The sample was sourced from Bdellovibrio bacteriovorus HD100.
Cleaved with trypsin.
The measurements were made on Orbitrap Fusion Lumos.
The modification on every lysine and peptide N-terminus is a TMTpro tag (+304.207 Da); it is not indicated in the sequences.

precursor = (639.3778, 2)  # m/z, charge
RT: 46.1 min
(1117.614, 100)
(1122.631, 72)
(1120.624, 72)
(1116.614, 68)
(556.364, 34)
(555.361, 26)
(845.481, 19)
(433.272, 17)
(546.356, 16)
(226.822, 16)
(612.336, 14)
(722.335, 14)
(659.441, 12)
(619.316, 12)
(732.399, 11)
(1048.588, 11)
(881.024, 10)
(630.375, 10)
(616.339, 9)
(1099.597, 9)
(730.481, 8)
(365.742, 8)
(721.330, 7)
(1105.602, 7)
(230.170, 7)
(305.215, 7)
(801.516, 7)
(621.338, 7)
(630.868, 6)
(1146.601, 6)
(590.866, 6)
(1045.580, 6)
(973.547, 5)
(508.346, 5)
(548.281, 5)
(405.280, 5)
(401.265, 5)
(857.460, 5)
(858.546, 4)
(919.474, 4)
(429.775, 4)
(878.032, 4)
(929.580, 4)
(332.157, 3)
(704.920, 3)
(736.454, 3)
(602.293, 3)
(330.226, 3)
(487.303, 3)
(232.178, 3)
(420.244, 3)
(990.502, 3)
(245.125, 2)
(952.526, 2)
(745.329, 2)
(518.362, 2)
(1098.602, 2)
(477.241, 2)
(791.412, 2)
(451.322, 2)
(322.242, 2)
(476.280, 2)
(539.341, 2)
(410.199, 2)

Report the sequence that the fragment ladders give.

Since the precursor at m/z 639.3778 has charge 2+, its neutral mass is 1276.741 Da.

y ions, from the C-terminus, starting at water plus a proton (19.018):
y 477.241: +458.223 = residues left unassigned
y 548.281: +71.040 = A
y 619.316: +71.035 = A
y 732.399: +113.083 = L/I
y 845.481: +113.082 = L/I
Final y -> MH+: 432.27 = Q with the terminal +304.21

Here is the b series, read from the N-terminus and starting from a proton (1.007):
b1 433.272: +432.265 = Q with the terminal +304.21
b2 546.356: +113.084 = L/I
b3 659.441: +113.085 = L/I
b4 730.481: +71.040 = A
b5 801.516: +71.035 = A
b6 858.546: +57.030 = G
b7 929.580: +71.034 = A
From the final b ion to the full peptide (MH+, water subtracted): 330.16 = residues left unassigned

That gives QLLAAGA<330.16>; these steps do not settle the rest. L is written for L/I.

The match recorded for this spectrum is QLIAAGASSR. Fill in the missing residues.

SSR weighs 330.165, for the gap of 330.16.
Calculated mass 1276.742 Da; observed 1276.741 Da.

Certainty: near certain, 99%
Fragment assignments: 477.24 (y5); 548.28 (y6); 619.32 (y7); 732.40 (y8); 845.48 (y9); 433.27 (b1); 546.36 (b2); 659.44 (b3); 730.48 (b4); 801.52 (b5); 858.55 (b6); 929.58 (b7); 245.13 (y2-NH3); 332.16 (y3-NH3); 602.29 (y7-NH3); 405.28 (a1); 518.36 (a2); 630.38 (p-H2O^2); 630.87 (p-NH3^2); 305.22 (intact tag)